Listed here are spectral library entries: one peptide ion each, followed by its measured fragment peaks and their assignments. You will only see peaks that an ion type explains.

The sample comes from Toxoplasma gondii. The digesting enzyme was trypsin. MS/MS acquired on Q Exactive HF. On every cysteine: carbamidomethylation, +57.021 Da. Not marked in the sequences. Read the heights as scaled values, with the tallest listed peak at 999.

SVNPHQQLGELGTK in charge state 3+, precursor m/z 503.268
mz 110.072 intens 170 (Imm-H)
mz 129.102 intens 93 (y1-H2O)
mz 147.113 intens 85 (y1)
mz 159.113 intens 999 (a2)
mz 187.108 intens 230 (b2)
mz 235.119 intens 102 (int(PH))
mz 266.125 intens 75 (int(HQ))
mz 305.182 intens 79 (y3)
mz 394.182 intens 46 (int(HQQ))
mz 418.264 intens 93 (y4)
mz 555.799 intens 664 (y10^2)
mz 595.812 intens 50 (y11-NH3^2)
mz 604.327 intens 296 (y6)
mz 652.339 intens 66 (y12-H2O^2)
mz 717.415 intens 80 (y7)
mz 828.446 intens 71 (y8-NH3)
mz 845.471 intens 79 (y8)
mz 956.498 intens 105 (y9-NH3)
mz 973.536 intens 144 (y9)
ID confidence: confident, 99%

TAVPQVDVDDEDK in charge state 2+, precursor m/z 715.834
mz 129.102 intens 94 (y1-H2O)
mz 145.097 intens 198 (a2)
mz 147.113 intens 98 (y1)
mz 173.092 intens 834 (b2)
mz 198.124 intens 96 (int(PQ-CO))
mz 226.119 intens 558 (int(PQ))
mz 262.140 intens 99 (y2)
mz 272.160 intens 137 (b3)
mz 325.186 intens 135 (int(VPQ))
mz 373.171 intens 60 (y3-H2O)
mz 440.212 intens 106 (int(PQVD))
mz 506.208 intens 136 (y4)
mz 522.725 intens 73 (y9-H2O^2)
mz 539.283 intens 57 (int(PQVDV))
mz 571.748 intens 220 (y10-NH3^2)
mz 580.258 intens 999 (y10^2)
mz 621.234 intens 175 (y5)
mz 629.798 intens 60 (y11^2)
mz 720.306 intens 200 (y6)
mz 835.332 intens 336 (y7)
mz 934.399 intens 603 (y8)
mz 1045.422 intens 149 (y9-NH3)
mz 1062.454 intens 135 (y9)
mz 1141.507 intens 70 (y10-H2O)
mz 1159.510 intens 857 (y10)
ID confidence: confident, 99%